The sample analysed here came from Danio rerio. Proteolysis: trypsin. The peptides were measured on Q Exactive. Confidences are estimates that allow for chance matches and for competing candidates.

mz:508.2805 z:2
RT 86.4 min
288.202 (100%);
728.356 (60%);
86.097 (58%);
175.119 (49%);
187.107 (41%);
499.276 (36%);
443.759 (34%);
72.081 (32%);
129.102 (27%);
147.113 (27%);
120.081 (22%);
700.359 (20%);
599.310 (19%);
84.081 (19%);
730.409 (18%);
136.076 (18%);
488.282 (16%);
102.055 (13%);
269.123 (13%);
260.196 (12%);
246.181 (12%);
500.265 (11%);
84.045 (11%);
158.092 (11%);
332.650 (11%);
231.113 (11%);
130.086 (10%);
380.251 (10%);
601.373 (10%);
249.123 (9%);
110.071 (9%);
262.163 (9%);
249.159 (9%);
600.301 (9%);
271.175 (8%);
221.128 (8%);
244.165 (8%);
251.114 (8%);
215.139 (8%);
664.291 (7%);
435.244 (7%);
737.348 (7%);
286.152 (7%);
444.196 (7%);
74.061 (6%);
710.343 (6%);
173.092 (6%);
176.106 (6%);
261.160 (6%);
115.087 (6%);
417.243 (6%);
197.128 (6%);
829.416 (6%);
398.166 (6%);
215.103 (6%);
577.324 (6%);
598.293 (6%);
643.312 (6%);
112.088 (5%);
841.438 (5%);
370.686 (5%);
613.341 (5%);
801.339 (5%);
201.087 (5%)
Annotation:
ion	m/z
y_1 +R	175.119
y_2 +I	288.202
y_3 +E	417.243
y_4 +A	488.282
y_6 +EI	730.409
y_7++ +R	443.759
b_2 +ER	286.152
b_5 +EIA	599.310
b_6 +E	728.356
b_7 +I	841.438
y_1-NH3	158.092
y_2-NH3	271.175
y_7-NH3++	435.244
b_2-NH3	269.123
b_3-NH3	398.166
b_6-H2O	710.343
a_1	102.055
a_6	700.359
p-H2O++	499.276
internal AE-CO	173.092
internal AE	201.087
imm. E-H2O	84.045
imm. L/I	86.097
imm. R-NH3	112.088
Putative peptide: EREIAEIR [60%]; EREIAELR [40%]
Measured neutral mass: 1014.546 Da